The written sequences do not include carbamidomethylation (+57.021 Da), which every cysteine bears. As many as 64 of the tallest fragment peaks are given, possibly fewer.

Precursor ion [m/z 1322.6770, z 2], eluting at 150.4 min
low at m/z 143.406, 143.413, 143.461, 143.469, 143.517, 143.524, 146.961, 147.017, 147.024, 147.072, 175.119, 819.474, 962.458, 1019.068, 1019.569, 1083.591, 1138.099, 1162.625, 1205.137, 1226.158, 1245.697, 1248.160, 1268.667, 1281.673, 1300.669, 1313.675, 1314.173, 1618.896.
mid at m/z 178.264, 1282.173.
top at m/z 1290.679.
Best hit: ETM(ox)TEVYRPLYLNQAPLVFTSR
Probability: 0.90
Not ruled out: n/a
Modifications: oxidation on M3; Chemical formula: C119H186N30O36S; Theoretical neutral mass: 2643.3367 Da; Explained intensity: 64%; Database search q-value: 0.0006; From protein: UDP-glucose 6-dehydrogenase (rkpK, Q2K584); Position in protein: 175-196; Measured neutral mass: 2643.339 Da
Identified fragments: {"y1": 175.119, "y7": 819.474, "b8-CH4SO": 962.458, "y17(2+)": 1019.068, "y17(2+) isotope": 1019.569, "y18(2+)": 1083.591, "y11": 1245.697, "prec-CH4SO(2+)": 1290.679, "prec-H2O(2+)": 1313.675, "prec-NH3(2+)": 1314.173, "y14": 1618.896}

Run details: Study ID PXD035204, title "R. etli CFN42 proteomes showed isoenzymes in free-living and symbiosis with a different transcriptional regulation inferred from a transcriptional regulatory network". The sample was prepared from Rhizobium etli CFN 42. Conditions of this sample: strain: CFN42; material: free-living cells; setting: free-living culture; time: 6 h growth; medium: minimal medium with ammonium chloride and succinate. The peptides result from digestion with trypsin. How were the spectra acquired? On LTQ, using HCD.